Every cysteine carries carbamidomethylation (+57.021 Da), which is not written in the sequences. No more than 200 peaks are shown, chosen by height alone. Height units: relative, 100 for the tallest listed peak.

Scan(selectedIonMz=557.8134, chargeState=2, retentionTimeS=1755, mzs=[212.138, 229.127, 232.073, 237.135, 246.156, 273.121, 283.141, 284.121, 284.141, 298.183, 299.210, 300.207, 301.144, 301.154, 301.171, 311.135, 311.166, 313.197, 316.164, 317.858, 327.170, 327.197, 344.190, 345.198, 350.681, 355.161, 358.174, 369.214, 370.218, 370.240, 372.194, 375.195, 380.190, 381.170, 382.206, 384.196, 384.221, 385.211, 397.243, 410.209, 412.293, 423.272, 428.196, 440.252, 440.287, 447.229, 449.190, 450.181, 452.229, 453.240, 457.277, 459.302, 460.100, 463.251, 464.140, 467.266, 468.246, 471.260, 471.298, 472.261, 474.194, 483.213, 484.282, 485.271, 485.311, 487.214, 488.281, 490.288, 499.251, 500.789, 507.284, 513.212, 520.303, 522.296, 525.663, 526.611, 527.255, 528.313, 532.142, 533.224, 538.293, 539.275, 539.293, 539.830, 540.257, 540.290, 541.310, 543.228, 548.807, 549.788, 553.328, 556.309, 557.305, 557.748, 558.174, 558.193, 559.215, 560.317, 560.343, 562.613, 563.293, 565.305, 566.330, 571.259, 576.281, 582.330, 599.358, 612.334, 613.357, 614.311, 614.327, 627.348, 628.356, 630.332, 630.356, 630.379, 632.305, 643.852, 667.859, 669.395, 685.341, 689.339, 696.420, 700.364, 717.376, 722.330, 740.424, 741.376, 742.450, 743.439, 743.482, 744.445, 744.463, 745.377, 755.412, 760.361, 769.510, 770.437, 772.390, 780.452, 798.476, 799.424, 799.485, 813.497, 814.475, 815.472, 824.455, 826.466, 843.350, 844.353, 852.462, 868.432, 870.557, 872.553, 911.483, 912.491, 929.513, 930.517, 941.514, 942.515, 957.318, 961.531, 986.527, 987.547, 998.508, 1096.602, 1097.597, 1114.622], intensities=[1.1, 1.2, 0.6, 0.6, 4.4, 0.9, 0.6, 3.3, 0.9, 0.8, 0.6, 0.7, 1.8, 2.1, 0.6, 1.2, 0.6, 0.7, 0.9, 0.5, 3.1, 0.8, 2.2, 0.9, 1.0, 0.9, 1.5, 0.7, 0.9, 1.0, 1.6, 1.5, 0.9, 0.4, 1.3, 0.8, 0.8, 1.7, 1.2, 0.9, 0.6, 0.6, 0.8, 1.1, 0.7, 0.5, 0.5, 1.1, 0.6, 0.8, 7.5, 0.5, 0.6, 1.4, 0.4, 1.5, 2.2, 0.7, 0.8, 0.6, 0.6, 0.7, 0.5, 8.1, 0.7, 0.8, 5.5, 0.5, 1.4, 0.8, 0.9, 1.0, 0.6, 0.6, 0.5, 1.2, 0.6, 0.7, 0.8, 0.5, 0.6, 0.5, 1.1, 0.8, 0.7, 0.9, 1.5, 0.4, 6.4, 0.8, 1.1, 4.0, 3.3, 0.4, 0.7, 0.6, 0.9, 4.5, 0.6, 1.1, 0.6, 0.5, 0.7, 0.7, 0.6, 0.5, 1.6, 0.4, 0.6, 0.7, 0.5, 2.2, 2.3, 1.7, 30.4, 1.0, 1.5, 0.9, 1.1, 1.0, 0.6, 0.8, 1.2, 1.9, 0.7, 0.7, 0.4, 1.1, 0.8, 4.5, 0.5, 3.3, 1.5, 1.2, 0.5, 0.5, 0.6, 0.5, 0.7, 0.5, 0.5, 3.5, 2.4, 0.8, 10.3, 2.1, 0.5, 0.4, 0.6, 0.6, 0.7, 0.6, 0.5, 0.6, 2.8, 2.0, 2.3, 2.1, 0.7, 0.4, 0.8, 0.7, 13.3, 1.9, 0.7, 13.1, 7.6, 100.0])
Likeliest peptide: KGDALAALEAR, very strong, 99%
Formula: C47H83N15O16; Monoisotopic mass: 1113.6142 Da; Mass error: -1.8 ppm; Share of listed intensity explained: 60%; Bonds covered: 8 of 10; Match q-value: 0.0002; Source protein: Dihydrolipoyllysine-residue succinyltransferase component of 2-oxoglutarate dehydrogenase complex (sucB, A0A0H3C529); Location: 143-153; Species: Caulobacter vibrioides; Order not fixed by the main ion series: A10-R11
Fragment annotation:
246.156	y2 +AR
375.195	y3 +E
488.281	y4 +L
630.356	y6 +AA
743.439	y7 +L
814.475	y8 +A
929.513	y9 +D
986.527	y10 +G
301.154	b3 +KGD
485.271	b5 +AL
627.348	b7 +AA
740.424	b8 +L
229.127	y2-NH3
358.174	y3-NH3
471.260	y4-NH3
541.310	y5-H2O
911.483	y9-H2O
283.141	b3-H2O
284.121	b3-NH3
355.161	b4-NH3
467.266	b5-H2O
468.246	b5-NH3
538.293	b6-H2O
539.275	b6-NH3
457.277	a5
548.807	prec-H2O++
1114.622	prec
744.445	y7 isotope
815.472	y8 isotope
912.491	y9-H2O isotope
930.517	y9 isotope

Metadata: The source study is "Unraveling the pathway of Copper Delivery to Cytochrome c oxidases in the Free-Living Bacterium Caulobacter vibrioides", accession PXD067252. The sample analysed here came from Caulobacter vibrioides NA1000. Experimental condition: strain: NA1000; material: whole cells. Digest: trypsin. Instrument = timsTOF Pro.